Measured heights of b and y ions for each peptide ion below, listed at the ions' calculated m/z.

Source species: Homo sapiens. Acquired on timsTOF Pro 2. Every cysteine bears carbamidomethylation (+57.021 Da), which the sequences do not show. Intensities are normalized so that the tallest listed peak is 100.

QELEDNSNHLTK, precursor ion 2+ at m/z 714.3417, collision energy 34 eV
258.108|100 (b2)
498.303|84 (y4)
928.448|77 (y8)
813.421|56 (y7)
1170.575|52 (y10)
1057.491|15 (y9)

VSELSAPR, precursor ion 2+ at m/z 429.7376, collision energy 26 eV
759.400|100 (y7)
672.367|92 (y6)
430.241|62 (y4)
543.325|58 (y5)
272.172|48 (y2)
429.234|28 (b4)
343.209|21 (y3)
316.150|15 (b3)

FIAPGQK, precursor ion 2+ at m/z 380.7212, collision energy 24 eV
500.283|100 (y5)
429.246|56 (y4)
429.250|34 (b4)
613.367|21 (y6)
332.197|17 (b3)
275.171|16 (y2)
614.330|14 (b6)
332.193|13 (y3)
486.271|10 (b5)
261.160|6 (b2)

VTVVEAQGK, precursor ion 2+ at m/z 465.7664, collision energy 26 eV
631.341|100 (y6)
730.409|78 (y7)
403.230|54 (y4)
831.457|53 (y8)
532.273|8 (y5)

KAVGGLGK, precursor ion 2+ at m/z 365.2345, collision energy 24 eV
601.367|100 (y7)
530.330|69 (y6)
413.251|34 (b5)
200.139|23 (b2)
431.261|23 (y5)
299.208|18 (b3)
374.240|17 (y4)
526.335|17 (b6)
356.229|15 (b4)
204.134|14 (y2)
317.218|14 (y3)
583.356|12 (b7)

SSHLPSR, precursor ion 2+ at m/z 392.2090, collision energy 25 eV
359.204|100 (y3)
472.288|74 (y4)
522.267|21 (b5)
262.151|18 (y2)
609.347|16 (y5)
312.130|10 (b3)
696.379|10 (y6)
609.299|9 (b6)
425.214|5 (b4)

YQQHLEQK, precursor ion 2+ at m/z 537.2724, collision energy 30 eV
782.416|100 (y6)
654.357|89 (y5)
292.129|55 (b2)
927.432|42 (b7)
404.214|37 (y3)
517.298|36 (y4)
670.331|29 (b5)
799.373|28 (b6)
420.188|26 (b3)
910.474|22 (y7)
275.171|19 (y2)
557.247|17 (b4)

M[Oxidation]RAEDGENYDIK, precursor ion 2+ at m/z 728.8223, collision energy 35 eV
260.197|100 (y2)
619.250|78 (b5)
1310.532|65 (b11)
919.357|54 (b8)
805.315|50 (b7)
1082.464|44 (y9)
838.394|22 (y7)
676.272|13 (b6)
1197.448|11 (b10)